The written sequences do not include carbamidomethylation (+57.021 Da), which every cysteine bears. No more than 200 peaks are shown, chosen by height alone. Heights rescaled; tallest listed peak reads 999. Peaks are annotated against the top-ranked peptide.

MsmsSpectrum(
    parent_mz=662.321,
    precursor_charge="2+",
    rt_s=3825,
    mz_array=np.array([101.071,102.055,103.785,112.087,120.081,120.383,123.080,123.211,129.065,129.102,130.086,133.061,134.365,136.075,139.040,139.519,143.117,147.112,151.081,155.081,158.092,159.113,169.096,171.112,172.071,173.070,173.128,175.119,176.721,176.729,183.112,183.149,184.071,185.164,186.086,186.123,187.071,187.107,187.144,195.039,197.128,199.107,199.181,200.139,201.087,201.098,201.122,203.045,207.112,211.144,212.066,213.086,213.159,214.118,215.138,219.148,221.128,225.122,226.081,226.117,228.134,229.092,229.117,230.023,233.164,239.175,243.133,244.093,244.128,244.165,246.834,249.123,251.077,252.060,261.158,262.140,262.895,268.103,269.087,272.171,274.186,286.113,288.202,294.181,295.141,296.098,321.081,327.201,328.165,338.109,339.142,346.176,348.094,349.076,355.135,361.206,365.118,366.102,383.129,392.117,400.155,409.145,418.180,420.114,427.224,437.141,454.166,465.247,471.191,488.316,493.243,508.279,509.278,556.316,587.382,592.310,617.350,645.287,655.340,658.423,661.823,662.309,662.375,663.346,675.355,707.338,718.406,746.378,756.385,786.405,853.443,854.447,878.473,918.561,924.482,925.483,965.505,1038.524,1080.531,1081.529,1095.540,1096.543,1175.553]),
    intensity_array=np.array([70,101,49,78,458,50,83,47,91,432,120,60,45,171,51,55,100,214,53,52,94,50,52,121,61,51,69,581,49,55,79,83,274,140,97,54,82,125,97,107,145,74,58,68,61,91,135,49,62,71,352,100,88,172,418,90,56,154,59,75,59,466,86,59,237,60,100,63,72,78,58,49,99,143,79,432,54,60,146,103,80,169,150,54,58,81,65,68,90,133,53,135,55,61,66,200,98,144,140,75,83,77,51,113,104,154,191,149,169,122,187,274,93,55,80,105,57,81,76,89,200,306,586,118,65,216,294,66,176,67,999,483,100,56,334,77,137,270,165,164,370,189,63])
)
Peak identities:
147.112,y1
262.140,y2
361.206,y3
508.279,y4
655.340,y5
756.385,y6
853.443,y7
427.224,y7²⁺
924.482,y8
1038.524,y9
1095.540,y10
229.092,b2
286.113,b3
400.155,b4
471.191,b5
129.102,y1-H2O
130.086,y1-NH3
244.128,y2-H2O
212.066,b2-NH3
268.103,b3-H2O
269.087,b3-NH3
383.129,b4-NH3
454.166,b5-NH3
201.098,a2
328.165,PTF-H2O internal
346.176,PTF internal
493.243,PTFF internal
592.310,PTFFV internal
707.338,PTFFVD internal
120.081,Imm-F
509.278,y4+i
854.447,y7+i
925.483,y8+i
1096.543,y10+i
Suggested sequence: NNGNAPTFFVDK, probability 0.99
Mods: none; Matched intensity: 41%; From protein: Alpha carbonic anhydrase 16 (CA16, A0A1B0Y5I0); Position in protein: 90-101; Organism: Stylophora pistillata

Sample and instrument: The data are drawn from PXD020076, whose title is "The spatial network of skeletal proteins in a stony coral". Taxonomy: Stylophora pistillata. The sample: material: skeleton (cleaned skeletal powder); treatment: BS3 cross-linking; extract: EDTA-insoluble skeletal organic matrix. The proteins had been digested by trypsin. The mass spectrometer used for acquisition was Q Exactive HF.